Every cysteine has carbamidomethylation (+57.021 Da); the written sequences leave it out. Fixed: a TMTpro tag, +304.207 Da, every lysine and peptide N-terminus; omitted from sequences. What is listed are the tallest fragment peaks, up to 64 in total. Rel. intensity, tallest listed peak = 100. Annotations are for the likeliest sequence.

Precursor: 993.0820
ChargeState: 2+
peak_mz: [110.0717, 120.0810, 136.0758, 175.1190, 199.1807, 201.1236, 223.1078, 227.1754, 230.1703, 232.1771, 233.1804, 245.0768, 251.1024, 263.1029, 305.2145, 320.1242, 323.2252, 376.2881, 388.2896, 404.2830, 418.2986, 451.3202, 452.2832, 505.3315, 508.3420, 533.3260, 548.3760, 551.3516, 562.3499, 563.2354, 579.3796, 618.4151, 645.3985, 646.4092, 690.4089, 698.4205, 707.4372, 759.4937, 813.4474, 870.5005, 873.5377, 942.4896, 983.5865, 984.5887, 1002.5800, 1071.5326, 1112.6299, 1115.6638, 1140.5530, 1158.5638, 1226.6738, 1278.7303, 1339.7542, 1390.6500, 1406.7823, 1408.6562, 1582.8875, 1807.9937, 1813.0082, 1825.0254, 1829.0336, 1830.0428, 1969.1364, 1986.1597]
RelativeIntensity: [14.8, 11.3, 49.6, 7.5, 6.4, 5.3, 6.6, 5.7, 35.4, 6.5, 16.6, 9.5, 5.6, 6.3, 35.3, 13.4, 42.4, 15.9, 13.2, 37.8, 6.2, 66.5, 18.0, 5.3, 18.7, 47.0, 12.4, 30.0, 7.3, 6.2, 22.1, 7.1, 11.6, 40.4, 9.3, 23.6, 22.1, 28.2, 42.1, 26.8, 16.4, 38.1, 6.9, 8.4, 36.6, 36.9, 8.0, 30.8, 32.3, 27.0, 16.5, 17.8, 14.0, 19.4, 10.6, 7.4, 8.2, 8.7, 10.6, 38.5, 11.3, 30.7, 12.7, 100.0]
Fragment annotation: 451.3202 -> y1, 136.0758 -> Y immonium, 533.3260 -> b2, 646.4092 -> b3, 404.2830 -> b1, 1002.5800 -> b6, 305.2145 -> whole tag, 1115.6638 -> b7, 759.4937 -> b4, 870.5005 -> y4, 707.4372 -> y3, 579.3796 -> y2, 1278.7303 -> b8, 1226.6738 -> y7, 873.5377 -> b5, 376.2881 -> a1, 1339.7542 -> y8, 1406.7823 -> b9, 690.4089 -> y3-NH3, 984.5887 -> y5+i, 1112.6299 -> y6, 562.3499 -> y2-NH3, 618.4151 -> a3, 983.5865 -> y5, 199.1807 -> int(IL-CO), 227.1754 -> int(IL), 505.3315 -> a2
Peptide candidates:
- VEILNELYQQK	confident
Molecular formula: C78[13C]14H151N17[15N]4O26; Intensity explained: 45%; Bond coverage: 10 of 10; Protein: Transport and Golgi organization protein 1 homolog (MIA3, A0A9F2R1S2); Protein positions: 1569-1579; Protein's organism: Python bivittatus

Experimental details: The analysed material came from Python bivittatus. Sample details: material: heart ventricle tissue; mixed: pooled feeding timepoints (TMT multiplex). Proteins were subjected to digestion with trypsin. The mass spectrometer was Q Exactive HF-X. Fragment peaks have been charge-reduced to 1+ wherever their charge could be determined.